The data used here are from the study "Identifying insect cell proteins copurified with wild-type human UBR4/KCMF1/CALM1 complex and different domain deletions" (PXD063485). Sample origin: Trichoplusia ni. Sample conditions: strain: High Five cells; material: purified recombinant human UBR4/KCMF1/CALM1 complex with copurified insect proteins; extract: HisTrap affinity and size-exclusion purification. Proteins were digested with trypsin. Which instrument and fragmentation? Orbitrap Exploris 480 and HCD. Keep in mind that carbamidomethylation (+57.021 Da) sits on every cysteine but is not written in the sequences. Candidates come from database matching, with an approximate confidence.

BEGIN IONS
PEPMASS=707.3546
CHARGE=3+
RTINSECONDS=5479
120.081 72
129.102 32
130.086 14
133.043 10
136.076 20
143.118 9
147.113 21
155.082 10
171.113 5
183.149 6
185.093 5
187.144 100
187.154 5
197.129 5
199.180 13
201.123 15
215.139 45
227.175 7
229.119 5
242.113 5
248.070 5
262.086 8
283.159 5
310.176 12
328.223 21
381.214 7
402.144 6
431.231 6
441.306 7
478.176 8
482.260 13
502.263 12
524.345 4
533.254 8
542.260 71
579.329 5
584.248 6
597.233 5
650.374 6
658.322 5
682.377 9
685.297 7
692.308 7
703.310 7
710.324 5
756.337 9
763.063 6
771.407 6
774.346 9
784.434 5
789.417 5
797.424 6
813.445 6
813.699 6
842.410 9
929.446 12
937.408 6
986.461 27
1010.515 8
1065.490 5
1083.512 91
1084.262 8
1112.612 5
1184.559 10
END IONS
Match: TIIITCSFTPGSCSLTAYK (99%)
Mods: only the fixed ones
Molecular formula: C93H150N22O30S2
Matched intensity: 78%
Protein: Pre-mRNA-processing-splicing factor 8 (LOC113502029, A0A7E5WFK0)
Precursor neutral mass: 2119.042 Da
Assignments: 120.081 is F immonium, 129.102 is y1-H2O, 130.086 is y1-NH3, 133.043 is C(cam) immonium, 136.076 is Y immonium, 147.113 is y1, 155.082 is int PG, 187.144 is a2, 197.129 is b2-H2O, 199.180 is int II-CO, 201.123 is int SL, 215.139 is b2, 227.175 is int II, 242.113 is int PGS, 248.070 is int CS, 262.086 is int TC, 310.176 is y2, 328.223 is b3, 381.214 is y3, 402.144 is int PGSC, 441.306 is b4, 482.260 is y4, 524.345 is b5-H2O, 533.254 is y10-H2O^2, 542.260 is y10^2, 682.377 is y6, 771.407 is b7-H2O, 789.417 is b7, 842.410 is y7, 929.446 is y8, 986.461 is y9, 1083.512 is y10, 1184.559 is y11